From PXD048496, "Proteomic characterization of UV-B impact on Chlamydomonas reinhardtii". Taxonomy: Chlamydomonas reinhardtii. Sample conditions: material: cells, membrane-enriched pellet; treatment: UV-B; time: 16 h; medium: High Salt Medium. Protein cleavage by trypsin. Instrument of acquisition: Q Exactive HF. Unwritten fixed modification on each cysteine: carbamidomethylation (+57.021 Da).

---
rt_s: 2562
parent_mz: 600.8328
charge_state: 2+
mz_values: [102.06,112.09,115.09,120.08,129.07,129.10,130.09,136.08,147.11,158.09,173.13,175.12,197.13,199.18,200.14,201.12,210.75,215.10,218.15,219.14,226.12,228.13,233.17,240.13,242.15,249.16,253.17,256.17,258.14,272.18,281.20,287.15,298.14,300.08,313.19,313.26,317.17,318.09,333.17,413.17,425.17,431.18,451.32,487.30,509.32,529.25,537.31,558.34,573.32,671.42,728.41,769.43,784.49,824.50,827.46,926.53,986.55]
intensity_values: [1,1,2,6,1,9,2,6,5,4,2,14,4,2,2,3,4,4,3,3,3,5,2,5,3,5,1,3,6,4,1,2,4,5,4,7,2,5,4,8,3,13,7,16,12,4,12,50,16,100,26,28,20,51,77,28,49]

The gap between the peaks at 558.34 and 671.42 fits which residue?
Spacing 113.08 -> leucine or isoleucine (L/I), residue mass 113.08.

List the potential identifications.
{"VDDSLLAAGLAR": "99%"}

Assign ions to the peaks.
Imm-R-NH3 (112.09); y1-NH3 (158.09); y1 (175.12); b2 (215.10); int(AGL) (242.15); int(LAA) (256.17); int(DDS-H2O) (300.08); int(LAAG) (313.19); int(DDS) (318.09); int(DDSL) (431.18); y5 (487.30); y6 (558.34); y7 (671.42); y8 (784.49); y10 (986.55)

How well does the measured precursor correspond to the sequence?
Referenced to the computed m/z of 600.8328, the error is 0.0 ppm.